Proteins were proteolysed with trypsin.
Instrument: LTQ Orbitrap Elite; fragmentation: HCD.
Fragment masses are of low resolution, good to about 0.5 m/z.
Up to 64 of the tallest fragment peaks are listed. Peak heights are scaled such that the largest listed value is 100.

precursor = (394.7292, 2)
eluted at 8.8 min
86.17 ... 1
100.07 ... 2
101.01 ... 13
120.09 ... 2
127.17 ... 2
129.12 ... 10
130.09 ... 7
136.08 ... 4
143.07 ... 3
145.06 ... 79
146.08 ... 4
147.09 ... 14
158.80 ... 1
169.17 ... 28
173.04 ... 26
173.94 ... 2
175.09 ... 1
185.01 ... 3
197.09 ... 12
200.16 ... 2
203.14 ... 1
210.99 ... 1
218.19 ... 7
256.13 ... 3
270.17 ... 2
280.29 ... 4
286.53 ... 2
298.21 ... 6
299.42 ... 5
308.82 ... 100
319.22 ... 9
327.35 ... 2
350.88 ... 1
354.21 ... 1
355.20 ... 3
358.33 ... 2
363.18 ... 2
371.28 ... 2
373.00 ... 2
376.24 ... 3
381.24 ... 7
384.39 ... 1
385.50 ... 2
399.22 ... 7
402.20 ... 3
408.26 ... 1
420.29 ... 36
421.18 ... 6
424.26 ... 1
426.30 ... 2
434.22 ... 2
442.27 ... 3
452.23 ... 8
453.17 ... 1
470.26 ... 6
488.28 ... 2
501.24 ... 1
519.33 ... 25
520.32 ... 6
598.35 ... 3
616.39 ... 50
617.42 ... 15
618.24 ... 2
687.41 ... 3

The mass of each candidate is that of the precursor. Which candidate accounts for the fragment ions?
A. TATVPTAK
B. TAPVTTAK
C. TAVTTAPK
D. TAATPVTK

B, i.e. TAPVTTAK.

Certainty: 99%
Peak annotations: 129.12 [y1-18] | 145.06 [a2] | 147.09 [y1] | 173.04 [b2] | 218.19 [y2] | 308.82 [y6^2+] | 319.22 [y3] | 402.20 [y4-18] | 420.29 [y4] | 421.18 [y4 iso1] | 442.27 [a5] | 452.23 [b5-18] | 453.17 [b5-18 iso1] | 470.26 [b5] | 519.33 [y5] | 520.32 [y5 iso1] | 598.35 [y6-18] | 616.39 [y6] | 617.42 [y6 iso1] | 687.41 [y7]